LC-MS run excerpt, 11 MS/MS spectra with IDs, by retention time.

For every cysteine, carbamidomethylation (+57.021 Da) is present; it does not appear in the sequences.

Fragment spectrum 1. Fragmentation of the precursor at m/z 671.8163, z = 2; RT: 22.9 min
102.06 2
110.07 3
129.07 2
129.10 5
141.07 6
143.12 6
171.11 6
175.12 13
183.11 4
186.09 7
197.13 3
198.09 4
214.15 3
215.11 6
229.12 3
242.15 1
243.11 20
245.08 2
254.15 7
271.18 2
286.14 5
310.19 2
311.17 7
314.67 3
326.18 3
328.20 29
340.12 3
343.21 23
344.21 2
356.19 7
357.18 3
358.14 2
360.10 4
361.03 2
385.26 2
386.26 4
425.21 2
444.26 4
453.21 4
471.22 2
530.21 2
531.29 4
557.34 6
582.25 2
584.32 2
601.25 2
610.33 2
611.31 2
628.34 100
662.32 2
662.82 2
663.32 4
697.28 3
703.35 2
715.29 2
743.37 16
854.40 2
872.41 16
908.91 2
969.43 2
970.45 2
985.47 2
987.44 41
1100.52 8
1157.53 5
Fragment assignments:
| m/z | ion |
|---|---|
| 175.12 | y1 |
| 343.21 | y3 |
| 444.26 | y4 |
| 531.29 | y5 |
| 628.34 | y6 |
| 743.37 | y7 |
| 872.41 | y8 |
| 987.44 | y9 |
| 1100.52 | y10 |
| 1157.53 | y11 |
| 186.09 | b3 |
| 243.11 | b4 |
| 356.19 | b5 |
| 471.22 | b6 |
| 715.29 | b8 |
| 326.18 | y3-NH3 |
| 610.33 | y6-H2O |
| 611.31 | y6-NH3 |
| 854.40 | y8-H2O |
| 969.43 | y9-H2O |
| 453.21 | b6-H2O |
| 582.25 | b7-H2O |
| 697.28 | b8-H2O |
| 215.11 | a4 |
| 328.20 | a5 |
| 662.82 | prec-H2O++ |
| 129.07 | internal GA |
| 143.12 | internal GL-CO |
| 171.11 | internal GL |
| 229.12 | internal LD |
| 242.15 | internal AGL |
| 245.08 | internal DE |
| 286.14 | internal GLD |
| 357.18 | internal AGLD |
| 360.10 | internal DED |
| 102.06 | imm(E) |
| 663.32 | prec-H2O++ isotope |
Ranking:
  GGAGLDEDPSTPAR (confidence 0.99)
Monoisotopic mass: 1341.6161 Da; Error: +1.5 ppm; Precursor neutral mass: 1341.618 Da

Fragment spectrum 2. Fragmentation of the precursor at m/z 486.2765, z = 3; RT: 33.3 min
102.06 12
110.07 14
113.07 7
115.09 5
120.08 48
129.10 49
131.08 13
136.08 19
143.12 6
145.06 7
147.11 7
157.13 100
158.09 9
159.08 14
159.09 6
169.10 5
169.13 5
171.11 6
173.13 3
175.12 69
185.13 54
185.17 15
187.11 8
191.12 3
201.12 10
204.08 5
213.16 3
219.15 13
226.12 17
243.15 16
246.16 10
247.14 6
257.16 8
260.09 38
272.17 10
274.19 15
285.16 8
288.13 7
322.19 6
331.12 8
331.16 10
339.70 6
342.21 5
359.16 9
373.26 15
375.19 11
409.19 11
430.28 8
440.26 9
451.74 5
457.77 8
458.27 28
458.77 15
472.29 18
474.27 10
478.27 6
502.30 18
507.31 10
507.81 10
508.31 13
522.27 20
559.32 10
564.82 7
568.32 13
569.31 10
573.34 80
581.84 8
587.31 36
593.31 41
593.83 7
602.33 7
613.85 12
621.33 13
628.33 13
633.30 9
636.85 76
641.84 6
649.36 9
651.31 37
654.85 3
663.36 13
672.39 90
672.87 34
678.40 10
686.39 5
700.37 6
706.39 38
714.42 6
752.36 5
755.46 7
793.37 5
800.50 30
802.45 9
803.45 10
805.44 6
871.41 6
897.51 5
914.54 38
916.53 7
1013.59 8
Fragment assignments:
| m/z | ion |
|---|---|
| 175.12 | y1 |
| 274.19 | y2 |
| 373.26 | y3 |
| 502.30 | y4 |
| 573.34 | y5 |
| 800.50 | y7 |
| 914.54 | y8 |
| 457.77 | y8++ |
| 507.31 | y9++ |
| 564.82 | y10++ |
| 636.85 | y12++ |
| 185.13 | b2 |
| 158.09 | y1-NH3 |
| 257.16 | y2-NH3 |
| 897.51 | y8-NH3 |
| 628.33 | y12-NH3++ |
| 663.36 | y13-H2O++ |
| 157.13 | a2 |
| 131.08 | internal AS-CO |
| 143.12 | internal VA-CO |
| 145.06 | internal SG |
| 159.08 | internal AS |
| 171.11 | internal VA |
| 243.15 | internal NK |
| 260.09 | internal SGD |
| 331.12 | internal ASGD |
| 342.21 | internal VNK |
| 359.16 | internal SGDV |
| 102.06 | imm(E) |
| 507.81 | y9++ isotope |
Ranking:
  LASGDVNKVAEVVR (confidence 0.99)
Monoisotopic mass: 1455.8045 Da; Error: +2.1 ppm; Precursor neutral mass: 1455.808 Da
Probable co-eluting peptide: RPSVQVGDPFTEK [z=3] - y1 147.11, b4 440.26, b5 568.32, y5 621.33, y7 793.37

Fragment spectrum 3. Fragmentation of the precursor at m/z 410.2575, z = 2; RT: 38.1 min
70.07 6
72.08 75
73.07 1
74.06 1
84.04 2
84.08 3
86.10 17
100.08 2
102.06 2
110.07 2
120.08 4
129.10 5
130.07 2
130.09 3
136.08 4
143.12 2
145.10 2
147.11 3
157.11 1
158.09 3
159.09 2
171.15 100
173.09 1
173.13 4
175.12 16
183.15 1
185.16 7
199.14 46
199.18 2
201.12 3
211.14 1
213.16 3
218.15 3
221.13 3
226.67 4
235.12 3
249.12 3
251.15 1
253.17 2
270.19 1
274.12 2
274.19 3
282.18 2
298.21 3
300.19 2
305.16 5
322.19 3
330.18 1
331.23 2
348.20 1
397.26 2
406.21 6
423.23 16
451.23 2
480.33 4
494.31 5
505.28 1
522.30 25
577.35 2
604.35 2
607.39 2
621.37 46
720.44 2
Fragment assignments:
| m/z | ion |
|---|---|
| 175.12 | y1 |
| 322.19 | y2 |
| 423.23 | y3 |
| 522.30 | y4 |
| 621.37 | y5 |
| 720.44 | y6 |
| 199.14 | b2 |
| 298.21 | b3 |
| 157.11 | y1-H2O |
| 158.09 | y1-NH3 |
| 305.16 | y2-NH3 |
| 406.21 | y3-NH3 |
| 505.28 | y4-NH3 |
| 604.35 | y5-NH3 |
| 171.15 | a2 |
| 173.13 | internal VT-CO |
| 201.12 | internal VT |
| 221.13 | internal TF-CO |
| 249.12 | internal TF |
| 300.19 | internal VVT |
| 72.08 | imm(V) |
| 74.06 | imm(T) |
| 120.08 | imm(F) |
Ranking:
  VVVVTFR (confidence 0.99)
Monoisotopic mass: 818.5014 Da; Error: -1.2 ppm; Precursor neutral mass: 818.500 Da

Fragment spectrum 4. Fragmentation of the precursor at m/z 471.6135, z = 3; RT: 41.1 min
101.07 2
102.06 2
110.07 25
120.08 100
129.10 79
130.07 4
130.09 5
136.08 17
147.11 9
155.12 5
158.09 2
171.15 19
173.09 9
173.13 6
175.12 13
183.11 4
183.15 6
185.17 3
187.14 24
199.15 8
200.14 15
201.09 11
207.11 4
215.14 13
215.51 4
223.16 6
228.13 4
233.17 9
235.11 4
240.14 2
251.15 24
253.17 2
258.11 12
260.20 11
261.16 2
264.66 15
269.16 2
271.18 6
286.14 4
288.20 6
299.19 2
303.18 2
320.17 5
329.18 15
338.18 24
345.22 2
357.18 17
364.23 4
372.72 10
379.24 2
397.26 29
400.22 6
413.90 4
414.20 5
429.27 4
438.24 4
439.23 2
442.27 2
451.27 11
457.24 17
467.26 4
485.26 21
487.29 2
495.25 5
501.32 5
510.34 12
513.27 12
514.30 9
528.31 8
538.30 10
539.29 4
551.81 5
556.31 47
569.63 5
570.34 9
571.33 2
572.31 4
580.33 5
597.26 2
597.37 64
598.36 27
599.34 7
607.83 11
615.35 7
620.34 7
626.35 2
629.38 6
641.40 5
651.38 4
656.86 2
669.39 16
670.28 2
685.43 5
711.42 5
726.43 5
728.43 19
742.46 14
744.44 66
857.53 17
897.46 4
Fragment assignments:
| m/z | ion |
|---|---|
| 147.11 | y1 |
| 260.20 | y2 |
| 397.26 | y3 |
| 510.34 | y4 |
| 597.37 | y5 |
| 299.19 | y5++ |
| 744.44 | y6 |
| 372.72 | y6++ |
| 857.53 | y7 |
| 429.27 | y7++ |
| 200.14 | b2 |
| 271.18 | b3 |
| 400.22 | b4 |
| 457.24 | b5 |
| 556.31 | b6 |
| 669.39 | b7 |
| 129.10 | y1-H2O |
| 130.09 | y1-NH3 |
| 379.24 | y3-H2O |
| 726.43 | y6-H2O |
| 183.11 | b2-NH3 |
| 253.17 | b3-H2O |
| 439.23 | b5-H2O |
| 538.30 | b6-H2O |
| 651.38 | b7-H2O |
| 528.31 | a6 |
| 641.40 | a7 |
| 173.09 | internal AE-CO |
| 201.09 | internal AE |
| 207.11 | internal FS-CO |
| 223.16 | internal LH-CO |
| 233.17 | internal LF-CO |
| 235.11 | internal FS |
| 251.15 | internal LH |
| 258.11 | internal AEG |
| 261.16 | internal LF |
| 286.14 | internal EGV |
| 320.17 | internal SLH-H2O |
| 329.18 | internal KAE |
| 338.18 | internal SLH |
| 357.18 | internal AEGV |
| 364.23 | internal LHL |
| 451.27 | internal SLHL |
| 102.06 | imm(E) |
| 110.07 | imm(H) |
| 120.08 | imm(F) |
Ranking:
  AKAEGVLFSLHLK (confidence 0.99)
Monoisotopic mass: 1411.8187 Da; Error: -0.0 ppm; Precursor neutral mass: 1411.819 Da

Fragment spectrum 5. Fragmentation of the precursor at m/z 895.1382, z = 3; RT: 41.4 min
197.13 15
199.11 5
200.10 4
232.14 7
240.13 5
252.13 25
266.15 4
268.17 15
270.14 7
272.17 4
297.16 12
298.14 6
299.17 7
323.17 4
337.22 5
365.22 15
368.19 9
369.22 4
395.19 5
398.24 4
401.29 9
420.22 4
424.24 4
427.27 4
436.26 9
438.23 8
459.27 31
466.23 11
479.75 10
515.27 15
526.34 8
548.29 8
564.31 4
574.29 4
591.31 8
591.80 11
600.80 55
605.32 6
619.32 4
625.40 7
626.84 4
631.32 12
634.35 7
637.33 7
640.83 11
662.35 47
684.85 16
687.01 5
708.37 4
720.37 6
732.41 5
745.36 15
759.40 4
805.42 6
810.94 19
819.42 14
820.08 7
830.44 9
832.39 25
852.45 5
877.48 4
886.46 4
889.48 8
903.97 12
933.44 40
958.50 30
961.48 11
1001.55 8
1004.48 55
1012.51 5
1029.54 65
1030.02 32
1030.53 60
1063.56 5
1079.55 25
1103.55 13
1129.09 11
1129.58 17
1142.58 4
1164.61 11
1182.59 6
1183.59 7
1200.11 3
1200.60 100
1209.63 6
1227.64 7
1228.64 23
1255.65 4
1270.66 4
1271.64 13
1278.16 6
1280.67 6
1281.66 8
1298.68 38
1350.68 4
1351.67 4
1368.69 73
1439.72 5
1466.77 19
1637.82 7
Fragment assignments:
| m/z | ion |
|---|---|
| 401.29 | y3 |
| 810.94 | y14++ |
| 903.97 | y16++ |
| 961.48 | y17++ |
| 1030.02 | y18++ |
| 1079.55 | y19++ |
| 1129.09 | y20++ |
| 1164.61 | y21++ |
| 1200.11 | y22++ |
| 1228.64 | y23++ |
| 819.42 | y23+++ |
| 1278.16 | y24++ |
| 852.45 | y24+++ |
| 427.27 | b5 |
| 526.34 | b6 |
| 625.40 | b7 |
| 877.48 | b9 |
| 1063.56 | b11 |
| 268.17 | b3-NH3 |
| 631.32 | b13-NH3++ |
| 889.48 | prec-NH3+++ |
Ranking:
  KVGAAVVHDADSQGYGILTERDILR (confidence 0.90)
Monoisotopic mass: 2682.4089 Da; Error: -6.0 ppm; Precursor neutral mass: 2682.393 Da

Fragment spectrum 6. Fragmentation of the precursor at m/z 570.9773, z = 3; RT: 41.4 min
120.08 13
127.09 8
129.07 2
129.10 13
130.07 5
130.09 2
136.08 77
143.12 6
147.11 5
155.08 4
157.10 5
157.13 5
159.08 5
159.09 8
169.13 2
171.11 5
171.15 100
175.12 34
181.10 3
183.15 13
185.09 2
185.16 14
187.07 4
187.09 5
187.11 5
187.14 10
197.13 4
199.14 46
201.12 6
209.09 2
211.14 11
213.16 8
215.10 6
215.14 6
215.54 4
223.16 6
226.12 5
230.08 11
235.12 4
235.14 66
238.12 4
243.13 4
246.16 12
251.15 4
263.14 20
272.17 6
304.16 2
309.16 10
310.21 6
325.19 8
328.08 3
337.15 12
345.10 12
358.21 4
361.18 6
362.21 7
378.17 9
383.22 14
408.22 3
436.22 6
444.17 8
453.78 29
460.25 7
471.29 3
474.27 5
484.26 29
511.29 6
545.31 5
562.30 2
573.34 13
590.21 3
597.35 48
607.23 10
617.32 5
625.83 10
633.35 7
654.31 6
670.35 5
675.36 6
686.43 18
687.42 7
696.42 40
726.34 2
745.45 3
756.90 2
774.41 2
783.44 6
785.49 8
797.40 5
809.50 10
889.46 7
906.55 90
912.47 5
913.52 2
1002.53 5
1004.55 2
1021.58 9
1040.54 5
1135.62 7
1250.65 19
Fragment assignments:
| m/z | ion |
|---|---|
| 175.12 | y1 |
| 246.16 | y2 |
| 383.22 | y3 |
| 484.26 | y4 |
| 597.35 | y5 |
| 696.42 | y6 |
| 809.50 | y7 |
| 906.55 | y8 |
| 453.78 | y8++ |
| 1021.58 | y9 |
| 511.29 | y9++ |
| 1135.62 | y10 |
| 1250.65 | y11 |
| 625.83 | y11++ |
| 675.36 | y12++ |
| 756.90 | y13++ |
| 199.14 | b2 |
| 362.21 | b3 |
| 1004.55 | y9-NH3 |
| 171.15 | a2 |
| 183.15 | internal PI-CO |
| 185.16 | internal IV-CO |
| 187.11 | internal VD-CO |
| 187.14 | internal LT-CO |
| 197.13 | internal LT-H2O |
| 211.14 | internal PI |
| 213.16 | internal IV |
| 215.10 | internal VD |
| 215.14 | internal LT |
| 230.08 | internal DN |
| 235.14 | internal VY-CO |
| 263.14 | internal VY |
| 310.21 | internal PIV |
| 345.10 | internal DND |
| 378.17 | internal YVD |
| 444.17 | internal VDND |
| 136.08 | imm(Y) |
Ranking:
  VVYVDNDPIVLTHAR (confidence 0.99)
Monoisotopic mass: 1709.9101 Da; Error: +0.0 ppm; Precursor neutral mass: 1709.910 Da
Probable co-eluting peptide: EPGAVILVGER [z=2] - y2 304.16, y3 361.18, y4 460.25, y5 573.34, y7 785.49

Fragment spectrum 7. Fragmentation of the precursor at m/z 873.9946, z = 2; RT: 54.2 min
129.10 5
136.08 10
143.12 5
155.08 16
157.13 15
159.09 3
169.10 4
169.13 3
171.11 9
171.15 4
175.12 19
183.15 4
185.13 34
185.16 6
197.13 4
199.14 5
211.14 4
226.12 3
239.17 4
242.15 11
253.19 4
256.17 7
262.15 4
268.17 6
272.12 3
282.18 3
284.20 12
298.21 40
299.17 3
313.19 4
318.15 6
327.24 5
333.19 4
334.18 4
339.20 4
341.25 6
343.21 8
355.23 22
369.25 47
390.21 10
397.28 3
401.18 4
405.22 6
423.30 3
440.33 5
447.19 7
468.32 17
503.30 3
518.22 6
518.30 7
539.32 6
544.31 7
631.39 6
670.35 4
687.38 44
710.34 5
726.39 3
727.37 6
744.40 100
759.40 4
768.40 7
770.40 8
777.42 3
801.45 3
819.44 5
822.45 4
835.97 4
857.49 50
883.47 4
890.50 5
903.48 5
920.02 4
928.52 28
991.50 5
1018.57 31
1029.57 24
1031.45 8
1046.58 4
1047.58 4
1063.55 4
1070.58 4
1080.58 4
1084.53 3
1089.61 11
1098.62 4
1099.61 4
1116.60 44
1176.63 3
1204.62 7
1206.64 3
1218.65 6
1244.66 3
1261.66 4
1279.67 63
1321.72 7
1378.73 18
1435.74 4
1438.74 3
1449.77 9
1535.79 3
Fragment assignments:
| m/z | ion |
|---|---|
| 175.12 | y1 |
| 333.19 | y3 |
| 390.21 | y4 |
| 503.30 | y5 |
| 687.38 | y7 |
| 744.40 | y8 |
| 857.49 | y9 |
| 928.52 | y10 |
| 1029.57 | y11 |
| 1116.60 | y12 |
| 1279.67 | y13 |
| 1378.73 | y14 |
| 1449.77 | y15 |
| 185.13 | b2 |
| 298.21 | b3 |
| 369.25 | b4 |
| 468.32 | b5 |
| 631.39 | b6 |
| 890.50 | b9 |
| 670.35 | y7-NH3 |
| 726.39 | y8-H2O |
| 727.37 | y8-NH3 |
| 1261.66 | y13-H2O |
| 801.45 | b8-H2O |
| 157.13 | a2 |
| 341.25 | a4 |
| 143.12 | internal AV-CO |
| 155.08 | internal GP |
| 171.11 | internal AV |
| 268.17 | internal LGP |
| 284.20 | internal IAV |
| 334.18 | internal AVY |
| 339.20 | internal ALGP |
| 397.28 | internal IIAV |
| 136.08 | imm(Y) |
Ranking:
  AIIAVYSTALGPSLGGTR (confidence 0.99)
Monoisotopic mass: 1745.9676 Da; Error: +4.0 ppm; Precursor neutral mass: 1745.975 Da
Probable co-eluting peptide: AAVALPAGPDAQGVLAAVR [z=2] - b3 242.15, b4 313.19, b14 1218.65, y14 1321.72

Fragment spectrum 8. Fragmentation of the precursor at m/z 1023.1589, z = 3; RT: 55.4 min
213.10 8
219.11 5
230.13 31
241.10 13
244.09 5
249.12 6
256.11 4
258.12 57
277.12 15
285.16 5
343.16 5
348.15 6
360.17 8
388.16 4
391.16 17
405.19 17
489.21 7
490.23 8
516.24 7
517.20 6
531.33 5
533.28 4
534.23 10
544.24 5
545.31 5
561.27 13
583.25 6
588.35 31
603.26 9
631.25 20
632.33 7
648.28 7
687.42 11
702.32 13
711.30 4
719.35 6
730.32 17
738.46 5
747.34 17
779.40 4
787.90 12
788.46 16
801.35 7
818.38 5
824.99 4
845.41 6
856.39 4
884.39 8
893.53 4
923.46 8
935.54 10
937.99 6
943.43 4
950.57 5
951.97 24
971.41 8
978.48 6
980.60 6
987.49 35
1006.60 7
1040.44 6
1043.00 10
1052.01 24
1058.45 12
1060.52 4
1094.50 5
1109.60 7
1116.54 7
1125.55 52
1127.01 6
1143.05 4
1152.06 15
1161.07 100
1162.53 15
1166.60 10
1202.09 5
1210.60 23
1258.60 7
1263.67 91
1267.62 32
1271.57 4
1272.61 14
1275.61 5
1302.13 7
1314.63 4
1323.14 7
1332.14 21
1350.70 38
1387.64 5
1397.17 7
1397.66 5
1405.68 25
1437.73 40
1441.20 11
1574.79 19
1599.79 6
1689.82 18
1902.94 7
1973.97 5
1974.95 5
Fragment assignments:
| m/z | ion |
|---|---|
| 531.33 | y5 |
| 588.35 | y6 |
| 687.42 | y7 |
| 788.46 | y8 |
| 935.54 | y9 |
| 1109.60 | y11 |
| 1263.67 | y13 |
| 1350.70 | y14 |
| 1437.73 | y15 |
| 1574.79 | y16 |
| 787.90 | y16++ |
| 1689.82 | y17 |
| 845.41 | y17++ |
| 923.46 | y19++ |
| 1902.94 | y20 |
| 951.97 | y20++ |
| 1973.97 | y21 |
| 987.49 | y21++ |
| 1052.01 | y22++ |
| 1125.55 | y23++ |
| 1161.07 | y24++ |
| 1210.60 | y25++ |
| 1267.62 | y26++ |
| 1332.14 | y27++ |
| 1405.68 | y28++ |
| 1441.20 | y29++ |
| 258.12 | b2 |
| 405.19 | b3 |
| 534.23 | b4 |
| 648.28 | b5 |
| 747.34 | b6 |
| 818.38 | b7 |
| 1094.50 | b9 |
| 1397.66 | b28++ |
| 779.40 | y16-NH3++ |
| 978.48 | y21-H2O++ |
| 1043.00 | y22-H2O++ |
| 1116.54 | y23-H2O++ |
| 1152.06 | y24-H2O++ |
| 1202.09 | y25-NH3++ |
| 1258.60 | y26-H2O++ |
| 1323.14 | y27-H2O++ |
| 1397.17 | y28-NH3++ |
| 631.25 | b5-NH3 |
| 730.32 | b6-NH3 |
| 801.35 | b7-NH3 |
| 971.41 | b19-NH3++ |
| 1058.45 | b21-NH3++ |
| 230.13 | a2 |
| 719.35 | a6 |
| 219.11 | internal AF |
| 244.09 | internal EN |
| 249.12 | internal FT |
| 277.12 | internal FE |
| 285.16 | internal NVA |
| 343.16 | internal ENV |
| 348.15 | internal AFE |
| 391.16 | internal FEN |
| 490.23 | internal FENV |
Ranking:
  WAFENVAFEAGGVDHSSPGSSFTVGGSIVR (confidence 0.99)
Monoisotopic mass: 3066.4472 Da; Error: +2.5 ppm; Precursor neutral mass: 3066.455 Da

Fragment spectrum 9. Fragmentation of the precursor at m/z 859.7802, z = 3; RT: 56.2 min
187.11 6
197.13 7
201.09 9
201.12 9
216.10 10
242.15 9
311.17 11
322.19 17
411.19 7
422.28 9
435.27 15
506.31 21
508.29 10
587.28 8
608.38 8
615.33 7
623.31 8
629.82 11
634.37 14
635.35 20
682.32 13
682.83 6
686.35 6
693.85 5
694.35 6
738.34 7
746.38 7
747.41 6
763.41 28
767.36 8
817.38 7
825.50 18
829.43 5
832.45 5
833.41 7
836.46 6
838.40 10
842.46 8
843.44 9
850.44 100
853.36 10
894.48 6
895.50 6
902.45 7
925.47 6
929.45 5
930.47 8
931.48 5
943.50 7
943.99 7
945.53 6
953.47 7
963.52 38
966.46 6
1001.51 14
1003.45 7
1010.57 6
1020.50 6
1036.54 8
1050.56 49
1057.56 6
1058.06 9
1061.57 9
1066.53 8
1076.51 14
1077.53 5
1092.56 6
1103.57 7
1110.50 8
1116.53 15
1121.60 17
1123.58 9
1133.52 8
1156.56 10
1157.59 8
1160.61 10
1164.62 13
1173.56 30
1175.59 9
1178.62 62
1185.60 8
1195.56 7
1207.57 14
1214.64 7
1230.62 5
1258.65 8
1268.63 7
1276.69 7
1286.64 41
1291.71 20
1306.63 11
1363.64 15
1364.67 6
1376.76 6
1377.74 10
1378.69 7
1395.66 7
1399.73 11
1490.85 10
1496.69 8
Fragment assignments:
| m/z | ion |
|---|---|
| 322.19 | y2 |
| 435.27 | y3 |
| 506.31 | y4 |
| 635.35 | y5 |
| 763.41 | y6 |
| 850.44 | y7 |
| 963.52 | y8 |
| 1050.56 | y9 |
| 1121.60 | y10 |
| 1178.62 | y11 |
| 1291.71 | y12 |
| 943.50 | y18++ |
| 829.43 | b8 |
| 930.47 | b9 |
| 1001.51 | b10 |
| 1116.53 | b11 |
| 1173.56 | b12 |
| 587.28 | b12++ |
| 1286.64 | b13 |
| 1399.73 | b14 |
| 1036.54 | b21++ |
| 746.38 | y6-NH3 |
| 832.45 | y7-H2O |
| 833.41 | y7-NH3 |
| 945.53 | y8-H2O |
| 1103.57 | y10-H2O |
| 1160.61 | y11-H2O |
| 1268.63 | b13-H2O |
| 1258.65 | a13 |
| 201.09 | internal EA |
| 201.12 | internal SL |
| 216.10 | internal SQ |
| 242.15 | internal LGA |
Ranking:
  GLYSGTIHTADGILGASLSQEALFR (confidence 0.99)
Monoisotopic mass: 2576.3235 Da; Error: -1.8 ppm; Precursor neutral mass: 2576.319 Da

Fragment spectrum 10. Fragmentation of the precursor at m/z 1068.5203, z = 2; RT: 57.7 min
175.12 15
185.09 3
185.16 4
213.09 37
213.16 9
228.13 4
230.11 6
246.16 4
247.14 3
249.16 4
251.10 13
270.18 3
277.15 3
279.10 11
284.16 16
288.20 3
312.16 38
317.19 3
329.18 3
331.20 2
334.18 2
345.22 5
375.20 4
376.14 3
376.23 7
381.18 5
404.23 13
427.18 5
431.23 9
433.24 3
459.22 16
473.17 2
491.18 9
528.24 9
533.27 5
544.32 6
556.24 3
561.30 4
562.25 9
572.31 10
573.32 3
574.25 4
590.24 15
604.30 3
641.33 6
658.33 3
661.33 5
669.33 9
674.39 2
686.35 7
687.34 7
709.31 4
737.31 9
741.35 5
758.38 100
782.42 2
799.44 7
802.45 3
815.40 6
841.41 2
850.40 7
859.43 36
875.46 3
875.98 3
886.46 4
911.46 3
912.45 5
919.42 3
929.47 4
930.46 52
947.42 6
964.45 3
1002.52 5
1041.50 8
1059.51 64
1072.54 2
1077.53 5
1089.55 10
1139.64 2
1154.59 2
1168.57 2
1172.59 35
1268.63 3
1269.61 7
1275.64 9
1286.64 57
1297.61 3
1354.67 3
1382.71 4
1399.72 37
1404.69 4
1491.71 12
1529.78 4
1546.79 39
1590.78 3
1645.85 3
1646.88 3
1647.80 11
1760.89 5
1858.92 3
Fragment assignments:
| m/z | ion |
|---|---|
| 175.12 | y1 |
| 246.16 | y2 |
| 317.19 | y3 |
| 404.23 | y4 |
| 533.27 | y5 |
| 604.30 | y6 |
| 661.33 | y7 |
| 758.38 | y8 |
| 859.43 | y9 |
| 930.46 | y10 |
| 1059.51 | y11 |
| 1172.59 | y12 |
| 1286.64 | y13 |
| 1399.72 | y14 |
| 1546.79 | y15 |
| 1645.85 | y16 |
| 1760.89 | y17 |
| 929.47 | y18++ |
| 279.10 | b2 |
| 491.18 | b4 |
| 590.24 | b5 |
| 737.31 | b6 |
| 850.40 | b7 |
| 964.45 | b8 |
| 1077.53 | b9 |
| 741.35 | y8-NH3 |
| 841.41 | y9-H2O |
| 912.45 | y10-H2O |
| 1041.50 | y11-H2O |
| 1154.59 | y12-H2O |
| 1268.63 | y13-H2O |
| 1269.61 | y13-NH3 |
| 473.17 | b4-H2O |
| 947.42 | b8-NH3 |
| 251.10 | a2 |
| 562.25 | a5 |
| 185.09 | internal PD-CO |
| 213.09 | internal PD |
| 228.13 | internal LN |
| 230.11 | internal SAA |
| 247.14 | internal VF |
| 312.16 | internal PDV |
| 375.20 | internal FLN |
| 459.22 | internal PDVF |
| 686.35 | internal PDVFLN |
Ranking:
  DYPDVFLNLEATPGAESAAR (confidence 0.99)
Monoisotopic mass: 2135.0171 Da; Error: +4.2 ppm; Precursor neutral mass: 2135.026 Da
Probable co-eluting peptide: VLYIGVSEWSAEQITDAVR [z=2] - b2 213.16, y3 345.22, y5 561.30, y9 1002.52, y10 1089.55, y11 1275.64, y13 1491.71, y14 1590.78, y15 1647.80

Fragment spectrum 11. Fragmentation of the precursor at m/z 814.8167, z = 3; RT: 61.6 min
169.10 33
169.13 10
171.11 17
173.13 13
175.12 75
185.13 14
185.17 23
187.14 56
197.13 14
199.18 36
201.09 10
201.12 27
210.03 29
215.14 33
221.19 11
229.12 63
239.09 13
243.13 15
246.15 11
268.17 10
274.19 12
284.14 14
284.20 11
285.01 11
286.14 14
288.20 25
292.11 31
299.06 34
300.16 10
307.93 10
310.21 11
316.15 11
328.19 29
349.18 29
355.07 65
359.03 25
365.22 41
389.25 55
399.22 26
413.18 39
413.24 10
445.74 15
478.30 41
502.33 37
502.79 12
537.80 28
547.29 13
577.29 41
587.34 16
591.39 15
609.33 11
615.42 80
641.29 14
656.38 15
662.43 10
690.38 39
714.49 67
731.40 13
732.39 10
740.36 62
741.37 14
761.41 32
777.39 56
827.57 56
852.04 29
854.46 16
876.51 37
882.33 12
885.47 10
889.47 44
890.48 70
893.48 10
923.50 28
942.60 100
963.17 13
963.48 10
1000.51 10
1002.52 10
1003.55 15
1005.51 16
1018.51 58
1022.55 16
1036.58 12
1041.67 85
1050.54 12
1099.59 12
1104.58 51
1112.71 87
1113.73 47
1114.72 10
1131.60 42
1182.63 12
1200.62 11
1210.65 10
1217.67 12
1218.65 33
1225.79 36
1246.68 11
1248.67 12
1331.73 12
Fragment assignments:
| m/z | ion |
|---|---|
| 175.12 | y1 |
| 288.20 | y2 |
| 389.25 | y3 |
| 502.33 | y4 |
| 615.42 | y5 |
| 714.49 | y6 |
| 827.57 | y7 |
| 942.60 | y8 |
| 1041.67 | y9 |
| 1112.71 | y10 |
| 1225.79 | y11 |
| 852.04 | y16++ |
| 229.12 | b2 |
| 328.19 | b3 |
| 740.36 | b6 |
| 1005.51 | b9 |
| 1104.58 | b10 |
| 1217.67 | b11 |
| 201.12 | a2 |
| 268.17 | internal PAV |
| 284.20 | internal AVL |
| 286.14 | internal AVD |
| 365.22 | internal PPAV |
| 399.22 | internal IAVD |
| 413.18 | internal PWE |
| 478.30 | internal PPAVL |
| 591.39 | internal PPAVLI |
Ranking:
  IDVPWEPPAVLIAVDLVILTLR (confidence 0.99)
Monoisotopic mass: 2441.4298 Da; Error: -0.6 ppm; Precursor neutral mass: 2441.428 Da

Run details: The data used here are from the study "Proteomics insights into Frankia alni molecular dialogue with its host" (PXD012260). The sample was sourced from Frankia alni ACN14a. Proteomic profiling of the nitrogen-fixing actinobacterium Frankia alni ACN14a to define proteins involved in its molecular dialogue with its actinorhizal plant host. Experimental condition: strain: ACN14a. Protease: trypsin. Acquisition instrument: Q Exactive.